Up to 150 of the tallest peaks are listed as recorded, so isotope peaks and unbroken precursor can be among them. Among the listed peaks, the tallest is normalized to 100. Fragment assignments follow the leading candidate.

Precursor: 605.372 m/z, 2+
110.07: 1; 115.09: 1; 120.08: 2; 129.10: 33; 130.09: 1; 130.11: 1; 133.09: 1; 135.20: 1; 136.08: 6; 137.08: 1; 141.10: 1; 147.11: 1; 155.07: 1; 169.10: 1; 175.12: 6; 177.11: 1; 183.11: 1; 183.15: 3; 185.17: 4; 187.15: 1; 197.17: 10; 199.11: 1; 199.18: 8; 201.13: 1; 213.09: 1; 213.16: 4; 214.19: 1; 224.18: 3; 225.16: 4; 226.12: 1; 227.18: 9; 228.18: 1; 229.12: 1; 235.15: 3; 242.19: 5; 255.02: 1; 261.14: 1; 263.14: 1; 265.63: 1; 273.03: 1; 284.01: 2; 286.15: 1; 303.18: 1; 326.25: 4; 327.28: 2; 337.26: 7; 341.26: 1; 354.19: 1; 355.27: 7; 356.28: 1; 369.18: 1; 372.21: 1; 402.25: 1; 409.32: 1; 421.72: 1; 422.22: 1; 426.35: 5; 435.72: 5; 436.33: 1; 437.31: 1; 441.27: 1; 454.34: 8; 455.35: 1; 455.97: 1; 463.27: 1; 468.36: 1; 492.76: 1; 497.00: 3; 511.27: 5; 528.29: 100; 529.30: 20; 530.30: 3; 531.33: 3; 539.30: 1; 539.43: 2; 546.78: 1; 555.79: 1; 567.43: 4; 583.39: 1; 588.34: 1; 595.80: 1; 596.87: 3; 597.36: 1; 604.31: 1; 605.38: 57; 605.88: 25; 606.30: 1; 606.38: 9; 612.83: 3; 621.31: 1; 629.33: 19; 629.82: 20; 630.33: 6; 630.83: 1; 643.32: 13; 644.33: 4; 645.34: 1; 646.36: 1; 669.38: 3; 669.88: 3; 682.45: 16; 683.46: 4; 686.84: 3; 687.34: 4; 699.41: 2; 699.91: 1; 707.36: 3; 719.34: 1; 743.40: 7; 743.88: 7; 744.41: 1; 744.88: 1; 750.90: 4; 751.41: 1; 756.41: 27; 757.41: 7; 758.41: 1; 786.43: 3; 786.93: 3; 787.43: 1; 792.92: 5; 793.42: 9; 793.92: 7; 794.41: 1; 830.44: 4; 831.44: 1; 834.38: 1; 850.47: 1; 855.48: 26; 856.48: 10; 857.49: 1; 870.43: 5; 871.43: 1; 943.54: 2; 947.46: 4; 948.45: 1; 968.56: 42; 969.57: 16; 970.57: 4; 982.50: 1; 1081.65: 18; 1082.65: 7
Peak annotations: 175.12 y1, 303.18 y2, 528.29 y4, 643.32 y5, 756.41 y6, 855.48 y7, 968.56 y8, 1081.65 y9, 242.19 b2, 355.27 b3, 454.34 b4, 567.43 b5, 682.45 b6, 286.15 y2-NH3, 511.27 y4-NH3, 224.18 b2-H2O, 225.16 b2-NH3, 337.26 b3-H2O, 436.33 b4-H2O, 437.31 b4-NH3, 214.19 a2, 327.28 a3, 426.35 a4, 539.43 a5, 596.87 parent-NH3²⁺, 605.38 parent²⁺, 185.17 int LV-CO, 199.18 int LL-CO, 201.13 int LD-CO, 213.09 int DP, 213.16 int LV, 226.12 int PQ, 227.18 int LL, 229.12 int LD, 326.25 int LLV, 441.27 int LVLD, 228.18 int LL M+1, 356.28 b3 M+1, 455.35 b4 M+1, 529.30 y4 M+1, 530.30 y4 M+2, 597.36 parent-NH3²⁺ M+1, 605.88 parent²⁺ M+1, 606.38 parent²⁺ M+2, 644.33 y5 M+1, 683.46 b6 M+1, 757.41 y6 M+1, 758.41 y6 M+2, 856.48 y7 M+1, 969.57 y8 M+1, 970.57 y8 M+2, 1082.65 y9 M+1
Proposed sequence: KLLVLDPQQR - 99%
Elemental formula: C54H96N16O15 | Calculated monoisotopic mass: 1208.7241 Da | Explained intensity: 67% | Bond coverage: 8 of 9 | Taxon: Homo sapiens | Observed mass: 1208.729 Da

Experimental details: Sample species: Homo sapiens. For digestion, trypsin was used. Fragmentation = HCD.